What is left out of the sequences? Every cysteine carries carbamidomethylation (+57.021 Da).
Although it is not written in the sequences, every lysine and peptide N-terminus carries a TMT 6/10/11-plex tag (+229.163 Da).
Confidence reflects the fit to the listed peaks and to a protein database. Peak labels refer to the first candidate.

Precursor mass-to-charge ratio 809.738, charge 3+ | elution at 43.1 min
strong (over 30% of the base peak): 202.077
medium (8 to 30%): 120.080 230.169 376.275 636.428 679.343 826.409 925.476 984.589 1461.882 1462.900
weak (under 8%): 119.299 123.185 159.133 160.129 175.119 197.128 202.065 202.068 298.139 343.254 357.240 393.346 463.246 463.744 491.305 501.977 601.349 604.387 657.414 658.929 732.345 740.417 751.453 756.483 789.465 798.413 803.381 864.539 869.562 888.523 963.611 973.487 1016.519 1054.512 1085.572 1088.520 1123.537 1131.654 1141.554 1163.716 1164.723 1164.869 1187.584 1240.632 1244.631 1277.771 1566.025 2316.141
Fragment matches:
175.12	y1 +R
732.35	y6
803.38	y7 +A
973.49	y9 +GI
1088.52	y10 +D
1187.58	y11 +V
679.34	b5
826.41	b6 +F
925.48	b7 +V
1054.51	b8 +E
1141.55	b9 +S
1240.63	b10 +V
1123.54	b9-H2O
798.41	a6
120.08	imm F
230.17	whole tag
Match: MGGFGFVESVVDGIANMNPTR
Confidence: 99%
PTMs: only the fixed ones
Chemical formula: C103[13C]4H168N27[15N]O32S2
Calculated mass: 2426.1925 Da
Share of listed intensity explained: 29%
Bonds covered: 11 of 20
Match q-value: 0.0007
Precursor neutral mass: 2426.192 Da
Order not fixed by the main ion series: M1-G5, G13-I14, N16-T20

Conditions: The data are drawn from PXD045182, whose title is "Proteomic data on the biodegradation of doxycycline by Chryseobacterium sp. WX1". The sample was sourced from Chryseobacterium sp. P567. Conditions of this sample: strain: WX1; material: cells; time: 24 h; medium: doxycycline degradation medium. The enzyme used for digestion was trypsin. MS2 spectra: HCD, acquired on Orbitrap Exploris 480.